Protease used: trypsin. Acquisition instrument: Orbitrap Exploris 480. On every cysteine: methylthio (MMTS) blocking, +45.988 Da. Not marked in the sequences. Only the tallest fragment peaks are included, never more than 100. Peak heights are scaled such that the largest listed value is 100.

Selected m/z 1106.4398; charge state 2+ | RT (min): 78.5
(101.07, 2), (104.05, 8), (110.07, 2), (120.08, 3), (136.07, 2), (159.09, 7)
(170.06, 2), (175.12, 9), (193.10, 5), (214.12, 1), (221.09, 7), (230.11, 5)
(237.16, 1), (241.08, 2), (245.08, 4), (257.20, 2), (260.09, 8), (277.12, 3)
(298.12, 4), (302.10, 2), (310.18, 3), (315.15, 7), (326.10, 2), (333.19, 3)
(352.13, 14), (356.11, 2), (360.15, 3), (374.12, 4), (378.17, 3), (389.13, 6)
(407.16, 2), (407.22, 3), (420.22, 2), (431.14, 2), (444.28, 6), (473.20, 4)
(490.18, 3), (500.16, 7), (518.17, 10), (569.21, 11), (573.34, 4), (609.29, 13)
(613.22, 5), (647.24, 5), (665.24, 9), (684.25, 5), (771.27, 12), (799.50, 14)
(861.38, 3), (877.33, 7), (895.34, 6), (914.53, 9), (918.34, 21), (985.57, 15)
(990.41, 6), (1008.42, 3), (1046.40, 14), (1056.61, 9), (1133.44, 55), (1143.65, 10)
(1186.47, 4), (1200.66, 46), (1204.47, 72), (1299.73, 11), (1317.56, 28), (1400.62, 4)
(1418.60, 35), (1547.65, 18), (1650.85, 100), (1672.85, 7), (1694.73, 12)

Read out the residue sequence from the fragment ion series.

The precursor's neutral mass is 2210.865 Da, given m/z 1106.4398 and charge 2+.

For the y series, read from the C-terminus and start from water plus a proton (19.018):
y1 175.12: +156.10 = R
y3 333.19: +158.07 = tentatively A + S, or G + T, order unknown
y4 420.22: +87.03 = S
y5 569.21: +148.99 = C(+45.99)
y6 684.25: +115.04 = D
y7 771.27: +87.02 = S
y8 918.34: +147.07 = F
y9 1046.40: +128.06 = Q
y10 1133.44: +87.04 = S
y11 1204.47: +71.03 = A
y12 1317.56: +113.09 = L/I
y13 1418.60: +101.04 = T
y14 1547.65: +129.05 = E
y15 1694.73: +147.08 = F
The whole peptide (MH+) lies 517.14 above the last y ion, matching an unresolved gap

The b series is read from the N-terminus and starts from a proton (1.007):
b ion 260.09: +259.08 = tentatively M + Q, order unknown
b ion 389.13: +129.04 = E
b ion 518.17: +129.04 = E
b ion 665.24: +147.07 = F
b ion 895.34: +230.10 = tentatively E + T, or M + V, order unknown
b ion 1008.42: +113.08 = L/I

Partial sequence: (259.08 Da)EEFETLASQFSDCS(158.07 Da)R. L = Leu or Ile.

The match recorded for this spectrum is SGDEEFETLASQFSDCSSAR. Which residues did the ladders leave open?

- SGD: calculated 259.080, observed 259.08
- SA: calculated 158.069, observed 158.07
The peptide's calculated mass is 2210.873 Da.

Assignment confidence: 0.99
Annotated peaks: 101.07: imm(Q), 120.08: imm(F), 175.12: y1, 260.09: b3, 277.12: internal EF, 302.10: internal GDE, 333.19: y3, 356.11: internal DEE-H2O, 360.15: internal FET-H2O, 374.12: internal DEE, 378.17: internal FET, 389.13: b4, 420.22: y4, 431.14: internal GDEE, 490.18: a5, 500.16: b5-H2O, 518.17: b5, 569.21: y5, 665.24: b6, 684.25: y6, 771.27: y7, 877.33: b8-H2O, 895.34: b8, 918.34: y8, 990.41: b9-H2O, 1008.42: b9, 1046.40: y9, 1133.44: y10, 1186.47: y11-H2O, 1204.47: y11, 1317.56: y12, 1400.62: y13-H2O, 1418.60: y13, 1547.65: y14, 1694.73: y15